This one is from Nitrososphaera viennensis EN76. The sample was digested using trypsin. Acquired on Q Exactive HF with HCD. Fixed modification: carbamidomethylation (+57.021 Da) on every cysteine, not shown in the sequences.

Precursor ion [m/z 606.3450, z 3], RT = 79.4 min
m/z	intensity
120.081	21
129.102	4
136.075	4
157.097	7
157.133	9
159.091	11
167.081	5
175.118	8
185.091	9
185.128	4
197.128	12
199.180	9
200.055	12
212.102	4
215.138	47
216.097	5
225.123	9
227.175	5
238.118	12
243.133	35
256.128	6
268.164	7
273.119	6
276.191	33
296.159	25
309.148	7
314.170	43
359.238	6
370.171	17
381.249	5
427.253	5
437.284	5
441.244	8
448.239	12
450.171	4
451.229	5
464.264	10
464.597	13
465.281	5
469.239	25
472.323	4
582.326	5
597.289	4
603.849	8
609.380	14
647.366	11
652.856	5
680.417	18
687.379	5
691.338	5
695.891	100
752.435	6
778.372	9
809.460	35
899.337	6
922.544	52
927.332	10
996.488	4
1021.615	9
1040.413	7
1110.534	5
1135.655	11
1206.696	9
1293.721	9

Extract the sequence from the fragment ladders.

Neutral precursor mass: 1816.013 Da, from m/z 606.3450 at charge 3+.

y ions: C-terminus first, starting mass water plus a proton (19.018):
y1 175.118: +156.100 = R
y3 359.238: +184.120 = a gap that fits A + L/I (order open)
y4 472.323: +113.085 = L/I
y5 609.380: +137.057 = H
y6 680.417: +71.037 = A
y7 809.460: +129.043 = E
y8 922.544: +113.084 = L/I
y9 1021.615: +99.071 = V
y10 1135.655: +114.040 = N
y11 1206.696: +71.041 = A
y12 1293.721: +87.025 = S
Intact peptide (MH+) less the final y ion: 523.30 = residues left unassigned

Beginning at a proton (1.007), read the b ions from the N-terminus:
b2 243.133: +242.126 = a gap that fits E + L/I, or K + N (order open)
b3 314.170: +71.037 = A
b4 427.253: +113.083 = L/I

Across the two ladders, b 427.253 to the complement of y 1293.721: 97.05 = P

Combined: {242.126}ALPSANVLEAHL{184.120}R. These steps give only the mass of each gap. Each L may be isoleucine.

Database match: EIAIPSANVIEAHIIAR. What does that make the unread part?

EI accounts for the 242.126 gap (calc. 242.127).
IA accounts for the 184.120 gap (calc. 184.121).
The whole peptide comes to 1816.021 Da, against 1816.013 measured.

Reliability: very high
Fragment annotation:
y1	175.118
y3	359.238
y4	472.323
y5	609.380
y6	680.417
y7	809.460
y8	922.544
y9	1021.615
y10	1135.655
y11	1206.696
y11++	603.849
y12	1293.721
y12++	647.366
y13++	695.891
y14++	752.435
b2	243.133
b3	314.170
b4	427.253
y13-NH3++	687.379
b2-H2O	225.123
b3-H2O	296.159
a2	215.138
internal PS-CO	157.097
internal IA-CO	157.133
internal PS-H2O	167.081
internal PS	185.091
internal IA	185.128
internal II-CO	199.180
internal II	227.175
internal PSA-H2O	238.118
internal PSA	256.128
internal SAN	273.119
internal PSAN	370.171
internal IEAH	451.229
internal PSANV	469.239
internal PSANVI	582.326